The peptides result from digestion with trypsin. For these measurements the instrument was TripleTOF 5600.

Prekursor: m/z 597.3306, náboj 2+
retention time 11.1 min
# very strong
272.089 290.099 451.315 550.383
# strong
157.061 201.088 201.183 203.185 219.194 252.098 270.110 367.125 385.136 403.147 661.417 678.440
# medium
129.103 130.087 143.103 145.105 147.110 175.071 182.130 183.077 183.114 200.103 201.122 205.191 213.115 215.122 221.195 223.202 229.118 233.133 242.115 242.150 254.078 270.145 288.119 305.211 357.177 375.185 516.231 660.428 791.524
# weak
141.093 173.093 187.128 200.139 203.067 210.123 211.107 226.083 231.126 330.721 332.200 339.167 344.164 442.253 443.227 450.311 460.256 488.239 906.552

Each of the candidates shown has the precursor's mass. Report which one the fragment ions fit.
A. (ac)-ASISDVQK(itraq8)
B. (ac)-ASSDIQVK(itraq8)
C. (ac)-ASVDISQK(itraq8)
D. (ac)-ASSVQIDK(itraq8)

B, that is, (ac)-ASSDIQVK(itraq8). Counting the matched b and y ions gives 4 for A, 9 for B, 2 for C and 4 for D.

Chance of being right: 99%
Explained peaks: a2 173.09; b2-H2O 183.08; b2 201.09; b3-H2O 270.11; int SSD-H2O 272.09; b3 288.12; int SSD 290.10; intact tag 305.21; int DIQ 357.18; b4-H2O 385.14; b4 403.15; y1 451.32; b5 516.23; y2 550.38; y3-H2O 660.43; y3-NH3 661.42; y3 678.44; y4 791.52; y5 906.55